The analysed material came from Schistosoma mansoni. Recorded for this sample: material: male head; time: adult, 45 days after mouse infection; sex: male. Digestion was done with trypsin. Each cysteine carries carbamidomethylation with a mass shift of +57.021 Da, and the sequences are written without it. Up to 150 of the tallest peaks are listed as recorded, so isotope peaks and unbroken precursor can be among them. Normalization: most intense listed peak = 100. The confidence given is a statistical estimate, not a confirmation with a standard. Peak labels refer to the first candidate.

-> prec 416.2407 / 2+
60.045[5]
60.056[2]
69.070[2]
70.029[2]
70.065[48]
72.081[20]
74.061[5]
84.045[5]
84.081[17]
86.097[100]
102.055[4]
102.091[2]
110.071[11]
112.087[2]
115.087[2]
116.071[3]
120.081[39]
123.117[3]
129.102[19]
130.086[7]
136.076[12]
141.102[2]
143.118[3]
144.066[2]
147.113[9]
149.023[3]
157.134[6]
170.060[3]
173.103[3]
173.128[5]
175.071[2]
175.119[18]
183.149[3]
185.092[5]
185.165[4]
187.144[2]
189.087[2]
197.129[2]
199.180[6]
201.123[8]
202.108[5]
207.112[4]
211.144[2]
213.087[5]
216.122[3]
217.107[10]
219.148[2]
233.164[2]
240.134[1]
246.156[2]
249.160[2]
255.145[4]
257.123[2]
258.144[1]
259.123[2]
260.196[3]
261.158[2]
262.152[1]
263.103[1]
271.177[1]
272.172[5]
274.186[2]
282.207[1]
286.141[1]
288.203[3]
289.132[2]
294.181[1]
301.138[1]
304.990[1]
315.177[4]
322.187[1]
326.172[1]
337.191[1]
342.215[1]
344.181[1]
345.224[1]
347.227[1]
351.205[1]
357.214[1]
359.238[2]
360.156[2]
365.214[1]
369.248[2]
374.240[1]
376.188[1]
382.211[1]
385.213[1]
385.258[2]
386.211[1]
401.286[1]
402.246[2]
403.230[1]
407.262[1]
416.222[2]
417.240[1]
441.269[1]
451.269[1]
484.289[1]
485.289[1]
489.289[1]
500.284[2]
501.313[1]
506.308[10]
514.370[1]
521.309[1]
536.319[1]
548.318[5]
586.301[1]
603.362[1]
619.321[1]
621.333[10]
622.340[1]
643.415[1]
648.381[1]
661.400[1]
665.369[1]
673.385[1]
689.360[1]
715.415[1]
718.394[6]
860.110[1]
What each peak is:
175.119 y1 +R
246.156 y2 +A
359.238 y3 +I
506.308 y4 +F
621.333 y5 +D
718.394 y6 +P
211.144 b2 +LP
326.172 b3 +D
342.215 y3-NH3
183.149 a2
185.092 internal PD-CO
213.087 internal PD
233.164 internal FI-CO
261.158 internal FI
263.103 internal DF
360.156 internal PDF
376.188 internal DFI
70.065 immonium P
86.097 immonium L/I
112.087 immonium R-NH3
120.081 immonium F
622.340 y5 isotope
Proposed sequence: LPDFIAR (0.99)
Modifications: none; Formula: C39H62N10O10; Calculated mass: 830.4650 Da; Matched intensity: 49%; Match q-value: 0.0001; Taxon: Schistosoma mansoni; Observed mass: 830.467 Da